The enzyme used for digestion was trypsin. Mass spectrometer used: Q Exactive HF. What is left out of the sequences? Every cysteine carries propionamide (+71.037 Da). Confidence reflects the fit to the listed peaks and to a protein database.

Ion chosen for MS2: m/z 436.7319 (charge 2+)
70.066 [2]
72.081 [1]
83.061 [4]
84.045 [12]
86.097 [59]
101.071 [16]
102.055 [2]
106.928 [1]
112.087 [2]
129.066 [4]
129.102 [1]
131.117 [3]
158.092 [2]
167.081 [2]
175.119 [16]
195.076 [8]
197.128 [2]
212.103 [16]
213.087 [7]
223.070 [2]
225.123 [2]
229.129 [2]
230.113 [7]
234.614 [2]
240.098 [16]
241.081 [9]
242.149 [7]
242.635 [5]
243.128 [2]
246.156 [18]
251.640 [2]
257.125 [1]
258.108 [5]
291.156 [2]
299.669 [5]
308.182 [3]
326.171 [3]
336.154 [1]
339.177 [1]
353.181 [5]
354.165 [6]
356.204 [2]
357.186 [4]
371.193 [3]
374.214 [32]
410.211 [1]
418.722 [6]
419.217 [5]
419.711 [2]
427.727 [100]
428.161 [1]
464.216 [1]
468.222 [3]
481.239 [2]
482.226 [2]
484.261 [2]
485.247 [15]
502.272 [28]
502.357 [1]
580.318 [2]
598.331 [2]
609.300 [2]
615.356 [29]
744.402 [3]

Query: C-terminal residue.
The residue is arginine (R).

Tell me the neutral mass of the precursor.
871.449 Da, found by subtracting 1.00728 from the m/z and multiplying the difference by 2.

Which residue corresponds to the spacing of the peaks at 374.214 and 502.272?
Observed 128.058, residue mass 128.059, matched to glutamine (Q).

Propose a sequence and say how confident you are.
1. QELQQAR (prob. 99%)

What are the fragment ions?
- 84.045: immonium E-H2O
- 86.097: immonium L/I
- 101.071: a1
- 102.055: immonium E
- 112.087: immonium R-NH3
- 158.092: y1-NH3
- 175.119: y1
- 229.129: y2-NH3
- 230.113: a2
- 240.098: b2-H2O
- 241.081: b2-NH3
- 242.149: int(LQ)
- 243.128: y4-NH3(2+)
- 246.156: y2
- 251.640: y4(2+)
- 257.125: int(QQ)
- 258.108: b2
- 299.669: y5-NH3(2+)
- 308.182: y5(2+)
- 353.181: b3-H2O
- 354.165: b3-NH3
- 356.204: y3-H2O
- 357.186: y3-NH3
- 371.193: b3
- 374.214: y3
- 427.727: parent-H2O(2+)
- 481.239: b4-H2O
- 482.226: b4-NH3
- 484.261: y4-H2O
- 485.247: y4-NH3
- 502.272: y4
- 598.331: y5-NH3
- 609.300: b5-H2O
- 615.356: y5
- 744.402: y6